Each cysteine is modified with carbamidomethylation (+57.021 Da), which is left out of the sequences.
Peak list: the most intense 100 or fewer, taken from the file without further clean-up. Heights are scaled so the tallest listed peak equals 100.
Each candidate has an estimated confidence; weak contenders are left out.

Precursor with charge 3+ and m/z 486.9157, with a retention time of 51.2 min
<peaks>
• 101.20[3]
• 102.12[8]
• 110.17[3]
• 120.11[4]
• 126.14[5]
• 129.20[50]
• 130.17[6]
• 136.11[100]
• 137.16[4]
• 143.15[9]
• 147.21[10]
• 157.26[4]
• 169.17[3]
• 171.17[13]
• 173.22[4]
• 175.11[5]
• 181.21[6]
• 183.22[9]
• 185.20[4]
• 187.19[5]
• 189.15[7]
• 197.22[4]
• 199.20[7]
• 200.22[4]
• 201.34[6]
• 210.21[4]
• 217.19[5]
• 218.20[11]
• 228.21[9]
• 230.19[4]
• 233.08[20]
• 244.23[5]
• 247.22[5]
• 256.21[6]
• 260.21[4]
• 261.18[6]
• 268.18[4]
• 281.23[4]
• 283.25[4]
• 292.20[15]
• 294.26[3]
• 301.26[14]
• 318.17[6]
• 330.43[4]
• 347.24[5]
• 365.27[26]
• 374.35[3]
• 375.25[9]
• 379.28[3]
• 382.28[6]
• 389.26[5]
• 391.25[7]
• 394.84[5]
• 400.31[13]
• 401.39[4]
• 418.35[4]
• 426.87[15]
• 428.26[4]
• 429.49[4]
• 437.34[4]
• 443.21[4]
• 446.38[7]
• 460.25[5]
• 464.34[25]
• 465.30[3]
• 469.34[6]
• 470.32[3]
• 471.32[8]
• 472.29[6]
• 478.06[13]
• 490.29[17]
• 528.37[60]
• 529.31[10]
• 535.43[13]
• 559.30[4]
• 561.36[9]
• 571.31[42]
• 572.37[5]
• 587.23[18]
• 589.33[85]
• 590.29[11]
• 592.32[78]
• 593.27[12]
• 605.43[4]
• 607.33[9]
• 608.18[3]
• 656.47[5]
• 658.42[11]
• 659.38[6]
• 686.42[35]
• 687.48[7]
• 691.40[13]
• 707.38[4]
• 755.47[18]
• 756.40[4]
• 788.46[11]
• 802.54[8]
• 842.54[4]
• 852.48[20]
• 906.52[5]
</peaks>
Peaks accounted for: y1+ at 147.21, y2+ at 218.20, y3+ at 365.27, y3++ at 183.22, y4+ at 464.34, y5+ at 535.43, y6+ at 592.32, y7+ at 755.47, y8+ at 852.48, y8++ at 426.87, b2+ at 217.19, b5+ at 607.33, y1-H2O+ at 129.20, y3-H2O+ at 347.24, b4-H2O+ at 490.29, b5-H2O+ at 589.33, b6-H2O+ at 686.42, a1+ at 102.12, a2+ at 189.15, imm Y at 136.11, y4+ iso1 at 465.30, b5-H2O+ iso1 at 590.29, y6+ iso1 at 593.27, b5+ iso1 at 608.18, b6-H2O+ iso1 at 687.48, y7+ iso1 at 756.40
Putative IDs:
* ESYKVPYGAVM(+15.99)AK (prob. 99%)
Mods: oxidation on M11
Elemental formula: C66H103N15O20S
Matched intensity: 51%
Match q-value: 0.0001
Observed mass: 1457.725 Da
Order not shown by the fragments: E1-S2, Y3-V5

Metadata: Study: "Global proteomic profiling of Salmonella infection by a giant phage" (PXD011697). Organism(s): Salmonella phage SPN3US. The sample: material: cells; medium: M9CA medium with glucose. The protease used was trypsin. MS/MS acquired on Orbitrap Fusion Lumos. Fragment tolerance: 0.5 m/z.